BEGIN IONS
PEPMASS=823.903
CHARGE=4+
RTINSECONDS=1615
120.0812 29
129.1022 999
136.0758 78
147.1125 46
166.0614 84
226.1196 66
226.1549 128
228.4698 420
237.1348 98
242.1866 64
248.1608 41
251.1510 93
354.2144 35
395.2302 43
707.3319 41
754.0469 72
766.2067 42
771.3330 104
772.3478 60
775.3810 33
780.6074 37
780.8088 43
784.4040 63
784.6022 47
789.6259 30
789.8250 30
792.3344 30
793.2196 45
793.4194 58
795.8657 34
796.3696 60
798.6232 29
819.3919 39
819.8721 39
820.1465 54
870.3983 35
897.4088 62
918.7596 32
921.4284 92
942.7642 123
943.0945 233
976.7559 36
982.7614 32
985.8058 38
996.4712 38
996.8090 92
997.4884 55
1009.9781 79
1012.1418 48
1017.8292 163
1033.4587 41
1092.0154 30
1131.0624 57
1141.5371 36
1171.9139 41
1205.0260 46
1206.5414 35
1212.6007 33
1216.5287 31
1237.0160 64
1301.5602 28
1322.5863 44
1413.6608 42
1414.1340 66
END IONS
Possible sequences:
  IKPKPQKPTHEQREADSSSDYVNM(ox)DFTK [strong]
PTMs: oxidation on M24; Formula: C141H222N40O49S; Calculated monoisotopic mass: 3291.5830 Da; Matched intensity: 44%; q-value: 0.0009; Source protein: Insulin receptor substrate 4 (IRS4, O14654); Residues: 901-928; Taxon: Homo sapiens; Precursor neutral mass: 3291.583 Da; Residues the ladder does not order: I1-K2, P3-K4, P5-K7, P8-D20, N23-D25
Labelled peaks:
120.0812  imm F
129.1022  y1-H2O
136.0758  imm Y
147.1125  y1
242.1866  b2
248.1608  y2
395.2302  y3
707.3319  y6-CH4SO
754.0469  b20³⁺
771.3330  y6
789.8250  y14-NH3²⁺
819.3919  parent-H2O⁴⁺
870.3983  y7
942.7642  y24³⁺
943.0945  y24³⁺ isotope
1033.4587  y8
1205.0260  y21-CH4SO²⁺
1237.0160  y21²⁺
1413.6608  y24²⁺

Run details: This sample is of Homo sapiens origin. Digestion protease: trypsin. Precursors were fragmented using HCD; instrument: Orbitrap Exploris 480.